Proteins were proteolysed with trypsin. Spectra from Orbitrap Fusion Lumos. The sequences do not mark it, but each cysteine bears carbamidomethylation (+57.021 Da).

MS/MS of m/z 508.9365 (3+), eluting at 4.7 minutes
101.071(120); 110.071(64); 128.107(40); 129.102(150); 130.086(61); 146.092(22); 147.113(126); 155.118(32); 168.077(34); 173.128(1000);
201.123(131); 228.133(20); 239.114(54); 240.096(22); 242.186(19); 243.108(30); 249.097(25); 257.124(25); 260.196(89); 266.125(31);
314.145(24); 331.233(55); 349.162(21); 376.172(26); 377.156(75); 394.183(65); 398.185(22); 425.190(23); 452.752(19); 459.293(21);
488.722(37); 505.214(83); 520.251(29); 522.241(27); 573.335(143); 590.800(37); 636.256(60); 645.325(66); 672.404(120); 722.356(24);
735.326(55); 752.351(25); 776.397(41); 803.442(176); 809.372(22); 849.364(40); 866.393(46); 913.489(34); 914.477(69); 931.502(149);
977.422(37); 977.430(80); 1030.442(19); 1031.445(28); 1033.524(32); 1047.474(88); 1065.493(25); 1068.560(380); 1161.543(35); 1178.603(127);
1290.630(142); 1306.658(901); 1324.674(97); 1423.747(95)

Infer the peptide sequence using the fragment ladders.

Neutral precursor mass: 1523.788 Da, from m/z 508.9365 at charge 3+.

y series from the C-terminal end, starting value H2O + H+ (19.018):
y1 147.113: +128.095 = K
y2 260.196: +113.083 = L/I
y3 331.233: +71.037 = A
y4 459.293: +128.060 = Q
y5 573.335: +114.042 = N
y6 672.404: +99.069 = V
y7 803.442: +131.038 = M
y8 931.502: +128.060 = Q
y9 1068.560: +137.058 = H
y11 1324.674: +256.114 = possibly Q + Q
y12 1423.747: +99.073 = V
Final y -> MH+: 101.05 = T

b ladder from the N-terminus, baseline proton = 1.007:
b2 201.123: +200.116 = a gap consistent with L/I + S, or T + V
b? 722.356: +521.233 = an unresolved gap

Sequence with mass gaps: TV(256.114 Da)HQMVNQALK. L stands for leucine or isoleucine, which have the same mass.

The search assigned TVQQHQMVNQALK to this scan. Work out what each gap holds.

256.114: QQ, 256.117 by calculation
The peptide's calculated mass is 1523.788 Da.

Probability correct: 99%
Peak annotations: 173.13 = a2, 1068.56 = y9, 803.44 = y7, 129.10 = y1-H2O, 931.50 = y8, 573.34 = y5, 201.12 = b2, 147.11 = y1, 101.07 = imm(Q), 672.40 = y6, 1324.67 = y11, 1423.75 = y12, 260.20 = y2, 914.48 = y8-NH3, 394.18 = internal QQH, 110.07 = imm(H), 130.09 = y1-NH3, 331.23 = y3, 266.13 = internal QH, 243.11 = internal NQ, 522.24 = internal QQHQ, 257.12 = internal QQ, 722.36 = b6, 314.15 = internal NQA, 459.29 = y4, 228.13 = internal VQ, 242.19 = y2-H2O